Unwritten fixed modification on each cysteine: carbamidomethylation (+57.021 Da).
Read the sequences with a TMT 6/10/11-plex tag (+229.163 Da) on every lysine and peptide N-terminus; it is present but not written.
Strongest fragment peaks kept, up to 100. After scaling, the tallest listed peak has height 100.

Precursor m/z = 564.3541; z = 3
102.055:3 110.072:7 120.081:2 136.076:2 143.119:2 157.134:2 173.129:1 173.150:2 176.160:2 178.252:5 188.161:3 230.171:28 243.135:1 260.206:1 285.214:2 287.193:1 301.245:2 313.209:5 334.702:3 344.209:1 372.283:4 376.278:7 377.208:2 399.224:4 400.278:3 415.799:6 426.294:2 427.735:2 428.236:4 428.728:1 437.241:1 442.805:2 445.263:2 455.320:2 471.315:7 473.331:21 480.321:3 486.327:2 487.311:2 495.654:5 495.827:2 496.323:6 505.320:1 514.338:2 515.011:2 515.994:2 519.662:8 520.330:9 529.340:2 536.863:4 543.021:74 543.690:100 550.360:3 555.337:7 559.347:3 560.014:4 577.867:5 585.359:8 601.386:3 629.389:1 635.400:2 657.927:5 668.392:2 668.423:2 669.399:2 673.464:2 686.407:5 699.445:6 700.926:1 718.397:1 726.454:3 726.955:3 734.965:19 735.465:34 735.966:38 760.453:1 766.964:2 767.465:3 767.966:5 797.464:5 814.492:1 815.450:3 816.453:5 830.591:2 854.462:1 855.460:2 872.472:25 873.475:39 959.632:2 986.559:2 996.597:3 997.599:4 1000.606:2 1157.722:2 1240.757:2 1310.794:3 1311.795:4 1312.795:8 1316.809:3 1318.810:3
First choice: M[Oxidation]LEIEKPK
Chance of being right: 0.80
Also possible: M[Oxidation]EILEKPK (prob. 0.10)
Another sequence also explains some of the peaks.
Marked peaks, assuming the first: 102.055: imm(E); 230.171: intact tag; 376.278: y1; 377.208: b1; 415.799: y3^2+; 426.294: b2-64; 455.320: y2-18; 471.315: y4-18^2+; 473.331: y2; 480.321: y4^2+; 536.863: y5^2+; 543.021: parent-64^3+; 555.337: b3-64; 601.386: y6^2+; 657.927: y7^2+; 668.423: b4-64; 797.464: b5-64; 830.591: y3; 959.632: y4

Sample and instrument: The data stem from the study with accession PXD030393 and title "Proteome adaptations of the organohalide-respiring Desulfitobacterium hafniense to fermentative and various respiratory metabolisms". Material from Desulfitobacterium hafniense DCB-2 was analysed. Sample details: strain: DCB-2; material: cells; extract: OFF-Gel peptide fraction; fraction: 05. Enzyme used for proteolysis: trypsin. The mass spectrometer used was Orbitrap Fusion Lumos, with HCD as the fragmentation method.